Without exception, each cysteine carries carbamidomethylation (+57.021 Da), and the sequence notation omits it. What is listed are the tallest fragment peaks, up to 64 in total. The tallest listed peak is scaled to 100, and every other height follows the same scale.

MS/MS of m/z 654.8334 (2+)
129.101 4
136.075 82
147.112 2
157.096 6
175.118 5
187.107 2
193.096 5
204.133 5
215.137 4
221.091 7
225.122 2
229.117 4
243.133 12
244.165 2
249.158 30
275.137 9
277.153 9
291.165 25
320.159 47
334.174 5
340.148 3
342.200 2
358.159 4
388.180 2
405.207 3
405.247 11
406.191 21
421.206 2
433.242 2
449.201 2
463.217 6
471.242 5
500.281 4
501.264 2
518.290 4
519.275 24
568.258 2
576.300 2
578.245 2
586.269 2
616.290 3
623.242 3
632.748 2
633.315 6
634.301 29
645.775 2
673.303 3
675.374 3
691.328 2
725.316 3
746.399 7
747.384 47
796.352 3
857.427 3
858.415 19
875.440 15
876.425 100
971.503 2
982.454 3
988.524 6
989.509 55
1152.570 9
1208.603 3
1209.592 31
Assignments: 147.112 = y_1, 204.133 = y_2, 291.165 = y_3, 406.191 = y_4, 519.275 = y_5, 634.301 = y_6, 747.384 = y_7, 876.425 = y_8, 989.509 = y_9, 1152.570 = y_10, 1209.592 = y_11, 157.096 = b_2, 320.159 = b_3, 433.242 = b_4, 187.107 = y_2-NH3, 388.180 = y_4-H2O, 501.264 = y_5-H2O, 616.290 = y_6-H2O, 858.415 = y_8-H2O, 971.503 = y_9-H2O, 129.101 = a_2, 405.247 = a_4, 193.096 = int(GY-CO), 215.137 = int(IE-CO), 221.091 = int(GY), 225.122 = int(IE-H2O), 229.117 = int(LD), 243.133 = int(IE), 249.158 = int(YI-CO), 277.153 = int(YI), 334.174 = int(GYI), 340.148 = int(ELD-H2O), 342.200 = int(LDL), 358.159 = int(ELD), 463.217 = int(GYIE), 471.242 = int(IELD), 136.075 = imm. Y
Match: VGYIELDLN[Deamidated]SGK - 0.98
Mods: deamidation on N9 | Formula: C58H93N13O21 | Calculated monoisotopic mass: 1307.6609 Da | Precursor error: -6.6 ppm | Matched intensity: 86% | Bonds covered: 11 of 11 | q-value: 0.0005 | Residues the ladder does not order: none

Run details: Digest: trypsin. MS2 spectra: HCD, acquired on Orbitrap Fusion Lumos.